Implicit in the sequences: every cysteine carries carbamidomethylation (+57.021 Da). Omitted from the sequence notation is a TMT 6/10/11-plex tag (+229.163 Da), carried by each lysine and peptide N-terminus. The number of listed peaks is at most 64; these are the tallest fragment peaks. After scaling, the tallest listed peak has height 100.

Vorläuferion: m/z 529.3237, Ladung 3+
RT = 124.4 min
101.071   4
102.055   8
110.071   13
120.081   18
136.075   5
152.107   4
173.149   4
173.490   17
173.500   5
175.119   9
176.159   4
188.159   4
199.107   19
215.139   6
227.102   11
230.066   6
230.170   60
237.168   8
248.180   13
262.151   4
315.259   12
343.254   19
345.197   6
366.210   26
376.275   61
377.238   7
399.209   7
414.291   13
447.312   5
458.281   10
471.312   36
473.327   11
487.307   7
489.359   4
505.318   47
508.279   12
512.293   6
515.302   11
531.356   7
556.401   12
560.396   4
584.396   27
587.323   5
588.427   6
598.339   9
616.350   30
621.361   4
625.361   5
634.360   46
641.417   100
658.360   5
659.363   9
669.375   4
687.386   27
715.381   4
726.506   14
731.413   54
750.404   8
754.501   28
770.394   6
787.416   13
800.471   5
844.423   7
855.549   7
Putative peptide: IAGLGLTPEEK - 0.99
Molecular formula: C66[13C]8H126N14[15N]2O21; Theoretical neutral mass: 1584.9493 Da; Bond coverage: 10 of 10; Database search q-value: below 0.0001; Species: Sus scrofa; Measured neutral mass: 1584.949 Da; Order not fixed by the main ion series: none
Fragment matches:
  102.055 immonium E
  199.107 int(TP)
  215.139 int(LT)
  227.102 int(PE)
  230.170 intact tag
  315.259 a1
  343.254 b1
  366.210 y4²⁺
  376.275 y1
  414.291 b2
  471.312 b3
  487.307 y2-H2O
  505.318 y2
  556.401 a4
  584.396 b4
  616.350 y3-H2O
  634.360 y3
  641.417 b5
  726.506 a6
  731.413 y4
  754.501 b6
  855.549 b7

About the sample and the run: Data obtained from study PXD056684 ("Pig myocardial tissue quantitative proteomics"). Sample species: Sus scrofa domesticus. Sample details: strain: Large White; material: myocardial tissue. Digested with trypsin. Fragmentation: HCD; instrument: Orbitrap Fusion.